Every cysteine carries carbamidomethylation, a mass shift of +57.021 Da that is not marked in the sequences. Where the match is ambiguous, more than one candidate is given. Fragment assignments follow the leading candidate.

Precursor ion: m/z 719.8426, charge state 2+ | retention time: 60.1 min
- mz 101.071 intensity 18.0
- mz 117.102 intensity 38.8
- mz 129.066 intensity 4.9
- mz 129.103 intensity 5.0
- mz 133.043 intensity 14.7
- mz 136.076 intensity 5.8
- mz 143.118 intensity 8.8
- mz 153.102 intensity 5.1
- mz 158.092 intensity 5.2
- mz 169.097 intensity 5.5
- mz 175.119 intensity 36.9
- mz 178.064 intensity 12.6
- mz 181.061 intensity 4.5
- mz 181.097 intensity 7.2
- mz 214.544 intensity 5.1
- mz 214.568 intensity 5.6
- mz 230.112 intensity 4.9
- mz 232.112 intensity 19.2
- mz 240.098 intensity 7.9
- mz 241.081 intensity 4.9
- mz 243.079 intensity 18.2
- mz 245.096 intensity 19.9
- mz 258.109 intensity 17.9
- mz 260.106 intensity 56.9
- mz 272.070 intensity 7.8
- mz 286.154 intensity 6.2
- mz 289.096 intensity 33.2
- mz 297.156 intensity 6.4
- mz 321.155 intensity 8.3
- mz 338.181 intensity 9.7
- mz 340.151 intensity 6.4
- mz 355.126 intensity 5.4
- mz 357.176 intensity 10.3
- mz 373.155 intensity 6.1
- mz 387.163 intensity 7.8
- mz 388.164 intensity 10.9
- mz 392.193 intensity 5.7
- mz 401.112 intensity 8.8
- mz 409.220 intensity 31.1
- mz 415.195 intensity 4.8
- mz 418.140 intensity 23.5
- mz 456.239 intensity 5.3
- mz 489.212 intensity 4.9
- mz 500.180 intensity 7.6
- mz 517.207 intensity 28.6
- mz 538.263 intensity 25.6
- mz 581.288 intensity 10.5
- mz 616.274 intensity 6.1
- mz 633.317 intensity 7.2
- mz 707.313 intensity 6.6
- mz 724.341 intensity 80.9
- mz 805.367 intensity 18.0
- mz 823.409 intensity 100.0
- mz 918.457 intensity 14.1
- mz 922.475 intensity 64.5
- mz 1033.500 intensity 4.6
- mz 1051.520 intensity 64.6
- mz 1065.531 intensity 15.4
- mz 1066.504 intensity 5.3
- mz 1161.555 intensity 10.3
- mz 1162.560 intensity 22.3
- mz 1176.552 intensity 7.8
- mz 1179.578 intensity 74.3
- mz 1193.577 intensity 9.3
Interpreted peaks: y(1) at 175.119, y(2) at 338.181, y(3) at 409.220, y(4) at 538.263, y(5) at 724.341, y(6) at 823.409, y(7) at 922.475, y(8) at 1051.520, y(9) at 1179.578, b(2) at 260.106, b(3) at 388.164, b(4) at 517.207, b(5) at 616.274, y(1)-NH3 at 158.092, y(2)-NH3 at 321.155, y(3)-NH3 at 392.193, y(5)-NH3 at 707.313, y(8)-H2O at 1033.500, y(9)-NH3 at 1162.560, y(9)-H2O²⁺ at 581.288, b(4)-NH3 at 500.180, a(2) at 232.112, a(4) at 489.212, int QE-CO at 230.112, int QE-H2O at 240.098, int QE at 258.109, int VW at 286.154, int CQ at 289.096, int QEV at 357.176, int WEA at 387.163, int VWE at 415.195, int CQE at 418.140, immonium Q at 101.071, immonium C(cam) at 133.043, immonium Y at 136.076
Rank 1: VCQEVVWEAYR - almost certain
Calculated monoisotopic mass: 1437.6711 Da; Precursor mass error: -0.3 ppm; Intensity explained: 75%; Bond coverage: 9 of 10; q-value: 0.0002; Protein: Interphotoreceptor matrix proteoglycan 1 (Impg1, Q8R1W8); Position in protein: 100-110; Protein's organism: Mus musculus; Observed mass: 1437.671 Da

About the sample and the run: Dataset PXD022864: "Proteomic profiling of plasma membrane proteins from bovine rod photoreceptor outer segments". Species in the dataset: Bos taurus and Mus musculus. Experimental condition: material: retina serial section; section number: 2. The digest was prepared with trypsin. Mass spectrometer: Q Exactive HF. Fragmentation method: HCD.